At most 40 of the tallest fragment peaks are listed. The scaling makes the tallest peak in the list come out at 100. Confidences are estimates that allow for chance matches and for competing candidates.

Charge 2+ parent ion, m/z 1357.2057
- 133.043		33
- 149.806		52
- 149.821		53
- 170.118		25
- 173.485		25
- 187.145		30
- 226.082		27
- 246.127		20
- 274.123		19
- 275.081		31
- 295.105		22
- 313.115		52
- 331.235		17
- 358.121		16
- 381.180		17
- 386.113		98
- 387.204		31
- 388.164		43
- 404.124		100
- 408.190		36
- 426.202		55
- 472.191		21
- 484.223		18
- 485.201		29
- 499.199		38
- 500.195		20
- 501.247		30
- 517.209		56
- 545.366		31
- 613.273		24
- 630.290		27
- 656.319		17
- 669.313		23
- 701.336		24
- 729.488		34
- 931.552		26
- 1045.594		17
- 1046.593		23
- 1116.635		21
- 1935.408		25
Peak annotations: y4 at 545.366, y6 at 729.488, y8 at 931.552, y9 at 1045.594, y10 at 1116.635, b3 at 404.124, b4 at 517.209, b5 at 630.290, b2-H2O at 226.082, b3-H2O at 386.113, b4-H2O at 499.199, b5-NH3 at 613.273, internal C[Carbamidomethyl]LI at 387.204, internal NC[Carbamidomethyl]L at 388.164, internal PANSD at 485.201, internal NC[Carbamidomethyl]LI at 501.247, Imm-C(cam) at 133.043
Putative peptide: ENC[Carbamidomethyl]LILAVSPANSDLANSDALKIAK[hydroxyisobutyryl]
Assignment confidence: 0.35

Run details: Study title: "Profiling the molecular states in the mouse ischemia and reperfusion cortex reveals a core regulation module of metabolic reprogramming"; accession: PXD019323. The origin of the sample is Mus musculus. Proteolytic enzyme: trypsin. Instrument: Q Exactive Plus (fragmentation by HCD).